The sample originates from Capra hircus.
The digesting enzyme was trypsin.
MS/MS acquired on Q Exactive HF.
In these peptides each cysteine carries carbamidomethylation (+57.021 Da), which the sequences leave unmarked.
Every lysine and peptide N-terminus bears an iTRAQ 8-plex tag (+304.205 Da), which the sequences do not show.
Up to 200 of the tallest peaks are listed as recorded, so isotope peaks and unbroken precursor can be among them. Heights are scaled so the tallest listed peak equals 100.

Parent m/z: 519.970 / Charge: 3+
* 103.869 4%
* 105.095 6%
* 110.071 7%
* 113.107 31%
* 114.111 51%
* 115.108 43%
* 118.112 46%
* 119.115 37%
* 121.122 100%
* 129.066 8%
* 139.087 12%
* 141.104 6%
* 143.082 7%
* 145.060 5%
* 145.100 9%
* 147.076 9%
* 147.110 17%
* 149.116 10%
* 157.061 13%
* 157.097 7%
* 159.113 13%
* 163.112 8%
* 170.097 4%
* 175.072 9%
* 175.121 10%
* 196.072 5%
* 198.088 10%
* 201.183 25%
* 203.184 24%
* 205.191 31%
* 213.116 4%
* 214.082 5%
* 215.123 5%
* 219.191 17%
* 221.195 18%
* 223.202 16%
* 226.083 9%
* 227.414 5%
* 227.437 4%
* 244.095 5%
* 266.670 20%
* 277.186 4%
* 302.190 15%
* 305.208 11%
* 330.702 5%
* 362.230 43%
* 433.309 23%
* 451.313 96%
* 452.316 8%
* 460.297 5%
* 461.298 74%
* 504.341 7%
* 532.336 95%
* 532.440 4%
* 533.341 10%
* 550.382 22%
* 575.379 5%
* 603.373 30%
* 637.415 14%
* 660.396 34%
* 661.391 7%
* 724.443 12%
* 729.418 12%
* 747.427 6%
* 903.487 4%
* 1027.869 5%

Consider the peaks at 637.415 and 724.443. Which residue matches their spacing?
Taking the difference yields 87.028, in agreement with serine (S), residue mass 87.032.

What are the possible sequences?
GVAAGSSSSVK
Estimated confidence: high, 99%

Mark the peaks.
113.107 is reporter ion | 114.111 is reporter ion | 115.108 is reporter ion | 118.112 is reporter ion | 119.115 is reporter ion | 121.122 is reporter ion | 129.066 is internal-AG | 143.082 is internal-AA | 145.060 is internal-GS | 147.076 is internal-SS-CO | 157.061 is internal-SS-H2O | 175.072 is internal-SS | 305.208 is tag ion | 362.230 is b1 | 433.309 is a2 | 451.313 is y1 | 452.316 is y1 isotope | 461.298 is b2 | 504.341 is a3 | 532.336 is b3 | 533.341 is b3 isotope | 550.382 is y2 | 575.379 is a4 | 603.373 is b4 | 637.415 is y3 | 660.396 is b5 | 724.443 is y4 | 729.418 is b6-H2O | 747.427 is b6 | 903.487 is b8-H2O